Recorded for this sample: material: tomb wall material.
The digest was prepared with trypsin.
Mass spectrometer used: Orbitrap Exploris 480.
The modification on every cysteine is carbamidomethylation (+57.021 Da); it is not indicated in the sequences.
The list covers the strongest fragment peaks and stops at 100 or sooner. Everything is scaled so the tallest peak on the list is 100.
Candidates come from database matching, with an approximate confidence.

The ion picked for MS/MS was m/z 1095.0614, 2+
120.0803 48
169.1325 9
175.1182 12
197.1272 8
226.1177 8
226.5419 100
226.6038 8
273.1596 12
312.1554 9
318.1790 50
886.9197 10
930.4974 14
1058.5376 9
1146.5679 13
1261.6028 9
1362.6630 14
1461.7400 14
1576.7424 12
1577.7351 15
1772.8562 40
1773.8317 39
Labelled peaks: {"b3": 318.1790, "Imm-F": 120.0803, "y16": 1772.8562, "y14 M+1": 1577.7351, "y8": 930.4974, "y12": 1362.6630, "y10": 1146.5679, "y14": 1576.7424, "y1": 175.1182, "y16 2+": 886.9197, "int VP-CO": 169.1325, "int PVD": 312.1554, "y11": 1261.6028, "int VP": 197.1272}
Putative peptide: GLFVPVDVTDTDQITNAVER
Match confidence: 0.90
Theoretical neutral mass: 2188.1012 Da
Explained intensity: 58%
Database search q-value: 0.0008
Observed mass: 2188.108 Da
Order not shown by the fragments: G1-F3, P5-V6, D7-V8, T11-D12, Q13-E19